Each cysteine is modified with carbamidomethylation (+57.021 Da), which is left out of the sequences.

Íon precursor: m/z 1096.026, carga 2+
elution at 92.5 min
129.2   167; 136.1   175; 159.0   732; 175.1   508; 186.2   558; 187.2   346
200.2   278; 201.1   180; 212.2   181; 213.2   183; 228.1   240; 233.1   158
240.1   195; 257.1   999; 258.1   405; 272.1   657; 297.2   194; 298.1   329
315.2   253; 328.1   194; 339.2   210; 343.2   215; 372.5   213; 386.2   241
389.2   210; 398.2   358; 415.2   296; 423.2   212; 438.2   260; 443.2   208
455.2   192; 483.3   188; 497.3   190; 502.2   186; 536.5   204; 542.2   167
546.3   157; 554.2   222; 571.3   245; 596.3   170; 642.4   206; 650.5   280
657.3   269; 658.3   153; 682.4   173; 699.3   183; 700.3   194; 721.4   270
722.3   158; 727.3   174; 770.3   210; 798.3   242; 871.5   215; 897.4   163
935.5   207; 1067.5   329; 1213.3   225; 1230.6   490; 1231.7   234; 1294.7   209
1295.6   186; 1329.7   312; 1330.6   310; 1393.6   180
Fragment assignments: 159.0 -> imm W | 175.1 -> y1 | 186.2 -> b2 | 240.1 -> b3-17 | 257.1 -> b3 | 415.2 -> a4 | 423.2 -> y3 | 443.2 -> b4 | 536.5 -> y4 | 554.2 -> b5-17 | 571.3 -> b5 | 650.5 -> y5 | 682.4 -> b6-17 | 699.3 -> b6 | 721.4 -> y6 | 722.3 -> y6 isotope | 770.3 -> a7 | 798.3 -> b7 | 897.4 -> b8 | 935.5 -> y8 | 1294.7 -> y11 | 1295.6 -> y11 isotope | 1393.6 -> y12
What it could be:
1. ANAWQQVVEDDTLANIM(+15.99)TR, 99%
Modified residues: oxidation on M17
Molecular formula: C92H147N27O33S
Theoretical neutral mass: 2190.0375 Da
Explained intensity: 41%
Species: Mycolicibacterium smegmatis
Precursor neutral mass: 2190.037 Da

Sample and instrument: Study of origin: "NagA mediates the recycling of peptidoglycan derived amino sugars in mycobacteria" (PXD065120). Source species: Mycolicibacterium smegmatis. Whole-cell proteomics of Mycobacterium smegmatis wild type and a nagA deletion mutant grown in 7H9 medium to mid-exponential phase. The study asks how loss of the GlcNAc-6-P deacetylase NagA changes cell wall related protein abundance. Experimental condition: material: whole cells; medium: Middlebrook 7H9; time: mid-exponential phase (OD600 0.8); genotype: wild type. The protein sample was treated with trypsin for digestion. Acquisition instrument: Orbitrap Fusion. Fragment tolerance: 0.5 m/z.